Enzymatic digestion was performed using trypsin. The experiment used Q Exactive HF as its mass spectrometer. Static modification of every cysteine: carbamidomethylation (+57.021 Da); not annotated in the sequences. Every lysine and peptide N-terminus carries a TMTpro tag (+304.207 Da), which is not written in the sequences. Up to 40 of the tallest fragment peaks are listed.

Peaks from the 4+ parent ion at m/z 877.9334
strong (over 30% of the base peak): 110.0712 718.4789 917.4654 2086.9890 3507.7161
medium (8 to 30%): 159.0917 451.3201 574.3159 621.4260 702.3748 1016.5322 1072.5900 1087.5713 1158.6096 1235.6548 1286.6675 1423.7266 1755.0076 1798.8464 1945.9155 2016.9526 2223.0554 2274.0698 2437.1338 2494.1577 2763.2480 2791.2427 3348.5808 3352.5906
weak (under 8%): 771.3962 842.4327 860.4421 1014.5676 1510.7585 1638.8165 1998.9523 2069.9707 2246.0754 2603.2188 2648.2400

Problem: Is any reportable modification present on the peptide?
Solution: Yes, the peptide bears deamidation on N3.

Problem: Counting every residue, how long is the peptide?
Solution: 28 residues in total.

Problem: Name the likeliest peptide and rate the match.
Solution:
#1 GPN[Deamidated]GASAGVAAQHSQCFAAWYGHCPGLK (95%)

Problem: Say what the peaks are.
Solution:
451.32: y1 +K
621.43: y3 +GL
718.48: y4 +P
1072.59: y7 +GHC
1235.65: y8 +Y
1998.95: y14
2223.06: y16 +HS
574.32: b3 +GPN[Deamidated]
702.37: b5 +GA
860.44: b7 +SA
917.47: b8 +G
1016.53: b9 +V
1087.57: b10 +A
1158.61: b11 +A
1286.67: b12 +Q
1423.73: b13 +H
1510.76: b14 +S
1638.82: b15 +Q
1798.85: b16 +C
1945.92: b17 +F
2016.95: b18 +A
2274.07: b20 +AW
2437.13: b21 +Y
2494.16: b22 +G
2791.24: b24 +HC
771.40: b6-H2O
842.43: b7-H2O
2069.97: b19-H2O
2246.08: a20
2763.25: a24
110.07: immonium H
159.09: immonium W

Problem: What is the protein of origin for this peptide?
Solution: Pyruvate dehydrogenase E1 component subunit beta, mitochondrial (Pdhb, P49432), residues 146 to 173.

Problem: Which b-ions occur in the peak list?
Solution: b3, b5, b7, b8, b9, b10, b11, b12, b13, b14, b15, b16, b17, b18, b20, b21, b22 and b24.